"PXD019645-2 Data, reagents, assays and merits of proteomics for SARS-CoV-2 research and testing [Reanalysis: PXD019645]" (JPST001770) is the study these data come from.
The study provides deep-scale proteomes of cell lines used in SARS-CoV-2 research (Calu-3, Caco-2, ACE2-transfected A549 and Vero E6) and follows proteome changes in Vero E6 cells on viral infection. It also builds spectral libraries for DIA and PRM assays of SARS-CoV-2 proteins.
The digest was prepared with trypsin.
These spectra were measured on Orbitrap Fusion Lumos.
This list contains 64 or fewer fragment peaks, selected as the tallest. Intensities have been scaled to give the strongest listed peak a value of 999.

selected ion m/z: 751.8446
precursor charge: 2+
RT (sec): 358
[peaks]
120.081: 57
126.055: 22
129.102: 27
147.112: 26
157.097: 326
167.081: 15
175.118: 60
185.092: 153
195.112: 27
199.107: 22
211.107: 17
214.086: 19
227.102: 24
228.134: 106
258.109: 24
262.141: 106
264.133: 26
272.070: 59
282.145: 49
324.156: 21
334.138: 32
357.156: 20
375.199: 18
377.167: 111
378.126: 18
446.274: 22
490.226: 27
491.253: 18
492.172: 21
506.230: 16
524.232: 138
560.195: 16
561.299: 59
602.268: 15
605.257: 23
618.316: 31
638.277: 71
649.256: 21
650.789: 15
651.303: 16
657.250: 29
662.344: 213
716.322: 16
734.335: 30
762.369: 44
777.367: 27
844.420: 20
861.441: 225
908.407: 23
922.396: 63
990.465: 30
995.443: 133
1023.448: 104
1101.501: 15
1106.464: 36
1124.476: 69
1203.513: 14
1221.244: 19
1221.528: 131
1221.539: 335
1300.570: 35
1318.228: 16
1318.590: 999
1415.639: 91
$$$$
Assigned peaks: {"a2": 157.097, "b2-H2O": 167.081, "y1": 175.118, "b2": 185.092, "internal-PP": 195.112, "internal-TP": 199.107, "internal-PE": 227.102, "b3-H2O": 264.133, "b3": 282.145, "internal-PPE": 324.156, "b5-H2O": 490.226, "y5": 561.299, "y11-H2O(2+)": 602.268, "y12-H2O(2+)": 650.789, "internal-PPESMD": 657.250, "y6": 662.344, "y7": 777.367, "y8": 908.407, "y9": 995.443, "y10-H2O": 1106.464, "y10": 1124.476, "y11-H2O": 1203.513, "y11": 1221.539, "y12-H2O": 1300.570, "y12": 1318.590, "y13": 1415.639}
First choice: SPPPESMDTPTSTR - confident
Mods: none
Chemical formula: C61H99N17O25S
Monoisotopic mass: 1501.6719 Da
Precursor error: +1.8 ppm
Matched intensity: 62%
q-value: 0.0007
Measured neutral mass: 1501.675 Da
Order not shown by the fragments: P10-T13